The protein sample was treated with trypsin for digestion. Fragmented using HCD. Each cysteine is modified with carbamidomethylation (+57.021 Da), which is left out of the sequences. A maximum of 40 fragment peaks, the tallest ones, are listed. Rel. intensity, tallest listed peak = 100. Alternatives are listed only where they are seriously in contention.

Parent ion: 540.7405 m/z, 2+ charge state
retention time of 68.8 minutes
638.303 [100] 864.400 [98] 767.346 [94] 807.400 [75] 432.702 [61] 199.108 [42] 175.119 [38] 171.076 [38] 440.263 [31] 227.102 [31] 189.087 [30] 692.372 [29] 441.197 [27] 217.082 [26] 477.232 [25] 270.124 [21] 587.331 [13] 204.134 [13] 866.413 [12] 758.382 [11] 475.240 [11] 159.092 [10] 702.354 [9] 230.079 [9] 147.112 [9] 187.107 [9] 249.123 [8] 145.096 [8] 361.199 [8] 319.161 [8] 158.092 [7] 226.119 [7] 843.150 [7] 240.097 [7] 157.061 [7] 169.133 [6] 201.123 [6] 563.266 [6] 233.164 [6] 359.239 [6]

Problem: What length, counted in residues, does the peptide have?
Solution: 8 residues long.

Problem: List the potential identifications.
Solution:
  TDPEYNWR (firm, 99%)

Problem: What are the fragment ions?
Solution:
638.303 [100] [y4] 864.400 [98] [y6] 767.346 [94] [y5] 807.400 [75] [?] 432.702 [61] [y6++] 199.108 [42] [internal PE-CO] 175.119 [38] [y1] 171.076 [38] [?] 440.263 [31] [?] 227.102 [31] [internal PE] 189.087 [30] [a2] 692.372 [29] [?] 441.197 [27] [?] 217.082 [26] [b2] 477.232 [25] [?] 270.124 [21] [?] 587.331 [13] [?] 204.134 [13] [?] 866.413 [12] [?] 758.382 [11] [?] 475.240 [11] [y3] 159.092 [10] [immonium W] 702.354 [9] [?] 230.079 [9] [?] 147.112 [9] [?] 187.107 [9] [?] 249.123 [8] [?] 145.096 [8] [?] 361.199 [8] [y2] 319.161 [8] [?] 158.092 [7] [y1-NH3] 226.119 [7] [?] 843.150 [7] [?] 240.097 [7] [?] 157.061 [7] [?] 169.133 [6] [?] 201.123 [6] [?] 563.266 [6] [?] 233.164 [6] [?] 359.239 [6] [?]

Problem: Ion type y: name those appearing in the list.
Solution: y1, y2, y3, y4, y5 and y6.